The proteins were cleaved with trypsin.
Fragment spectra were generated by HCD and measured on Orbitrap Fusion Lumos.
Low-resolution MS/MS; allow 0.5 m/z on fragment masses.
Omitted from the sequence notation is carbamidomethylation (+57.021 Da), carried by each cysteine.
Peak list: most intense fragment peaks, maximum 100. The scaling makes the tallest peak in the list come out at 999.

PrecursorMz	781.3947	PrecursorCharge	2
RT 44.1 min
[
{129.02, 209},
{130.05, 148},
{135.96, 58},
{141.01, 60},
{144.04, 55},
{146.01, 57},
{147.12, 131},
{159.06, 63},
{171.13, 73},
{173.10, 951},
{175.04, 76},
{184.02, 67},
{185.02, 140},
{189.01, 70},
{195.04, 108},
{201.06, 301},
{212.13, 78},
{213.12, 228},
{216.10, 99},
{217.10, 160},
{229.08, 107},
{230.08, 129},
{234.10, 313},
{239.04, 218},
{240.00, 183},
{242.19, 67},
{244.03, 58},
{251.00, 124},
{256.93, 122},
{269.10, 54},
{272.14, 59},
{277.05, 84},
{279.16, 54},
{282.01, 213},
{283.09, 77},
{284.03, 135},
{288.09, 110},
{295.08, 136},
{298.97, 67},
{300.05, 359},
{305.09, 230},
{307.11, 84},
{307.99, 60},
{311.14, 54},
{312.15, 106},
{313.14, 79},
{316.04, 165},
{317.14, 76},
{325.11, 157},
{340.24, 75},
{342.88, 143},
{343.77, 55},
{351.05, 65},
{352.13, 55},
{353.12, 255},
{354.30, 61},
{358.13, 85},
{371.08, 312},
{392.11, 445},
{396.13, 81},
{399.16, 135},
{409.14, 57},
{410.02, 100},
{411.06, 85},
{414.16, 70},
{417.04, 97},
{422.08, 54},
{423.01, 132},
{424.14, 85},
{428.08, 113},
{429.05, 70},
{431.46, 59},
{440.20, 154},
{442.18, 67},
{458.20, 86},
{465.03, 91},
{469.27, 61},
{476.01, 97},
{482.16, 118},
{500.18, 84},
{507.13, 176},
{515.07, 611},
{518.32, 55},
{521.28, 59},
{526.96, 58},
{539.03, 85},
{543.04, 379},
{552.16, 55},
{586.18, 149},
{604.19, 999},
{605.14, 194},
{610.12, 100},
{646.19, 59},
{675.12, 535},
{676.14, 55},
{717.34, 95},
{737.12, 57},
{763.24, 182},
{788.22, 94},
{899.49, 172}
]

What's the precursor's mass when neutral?
Evaluating 2 × (m/z − 1.00728) gives 1560.775 Da.

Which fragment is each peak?
147.12,y1
234.10,y2
305.09,y3
392.11,y4
507.13,y5
604.19,y6
675.12,y7
788.22,y8
201.06,b2
316.04,b3
417.04,b4
646.19,b6
129.02,y1-18
586.18,y6-18
399.16,b4-18
500.18,b5-18
173.10,a2
288.09,a3 or y3-17
605.14,y6 13C
676.14,y7 13C

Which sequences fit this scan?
{"SLDTTQQLAPDSASK": "high"}